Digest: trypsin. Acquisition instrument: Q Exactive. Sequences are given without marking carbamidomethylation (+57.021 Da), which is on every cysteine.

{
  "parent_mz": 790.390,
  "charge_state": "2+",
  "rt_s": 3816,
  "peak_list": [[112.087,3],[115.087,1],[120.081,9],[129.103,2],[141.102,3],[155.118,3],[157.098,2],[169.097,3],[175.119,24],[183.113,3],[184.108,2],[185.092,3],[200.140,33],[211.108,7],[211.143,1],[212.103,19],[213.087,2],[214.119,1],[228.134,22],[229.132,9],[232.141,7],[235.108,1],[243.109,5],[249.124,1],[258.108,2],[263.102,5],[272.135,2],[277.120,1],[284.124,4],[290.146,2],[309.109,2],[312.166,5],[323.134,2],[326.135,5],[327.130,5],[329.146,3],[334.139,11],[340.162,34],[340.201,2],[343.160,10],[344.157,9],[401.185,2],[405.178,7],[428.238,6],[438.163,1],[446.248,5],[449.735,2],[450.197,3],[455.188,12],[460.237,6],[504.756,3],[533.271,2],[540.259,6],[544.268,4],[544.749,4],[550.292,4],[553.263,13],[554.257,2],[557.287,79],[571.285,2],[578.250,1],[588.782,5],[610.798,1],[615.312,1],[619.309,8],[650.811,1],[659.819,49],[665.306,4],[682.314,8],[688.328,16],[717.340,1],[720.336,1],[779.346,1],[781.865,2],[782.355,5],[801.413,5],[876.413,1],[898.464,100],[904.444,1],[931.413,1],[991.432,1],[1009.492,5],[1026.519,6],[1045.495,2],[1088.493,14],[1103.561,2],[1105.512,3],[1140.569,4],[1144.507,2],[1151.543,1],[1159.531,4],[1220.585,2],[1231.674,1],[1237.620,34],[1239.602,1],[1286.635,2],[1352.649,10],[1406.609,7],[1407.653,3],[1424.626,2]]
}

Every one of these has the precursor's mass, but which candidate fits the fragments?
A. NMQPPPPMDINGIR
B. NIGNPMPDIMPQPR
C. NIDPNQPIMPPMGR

Option C: NIDPNQPIMPPMGR.

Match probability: 99%
Matched peaks: 112.087: R-NH3 immonium, 175.119: y(1)+, 184.108: internal-PN-CO, 185.092: internal-DP-CO, 200.140: a(2)+, 211.108: b(2)-NH3+, 211.143: internal-PI, 212.103: internal-PN, 213.087: internal-DP, 228.134: b(2)+, 232.141: y(2)+, 243.109: internal-NQ, 326.135: b(3)-NH3+, 327.130: internal-DPN, 340.162: internal-PNQ, 343.160: b(3)+, 449.735: y(8)++, 455.188: internal-DPNQ, 460.237: y(4)+, 540.259: y(5)-NH3+, 554.257: b(5)+, 557.287: y(5)+, 610.798: y(11)-NH3++, 619.309: y(11)++, 682.314: b(6)+, 688.328: y(6)+, 801.413: y(7)+, 898.464: y(8)+, 1009.492: y(9)-NH3+, 1026.519: y(9)+, 1140.569: y(10)+, 1220.585: y(11)-NH3+, 1237.620: y(11)+, 1352.649: y(12)+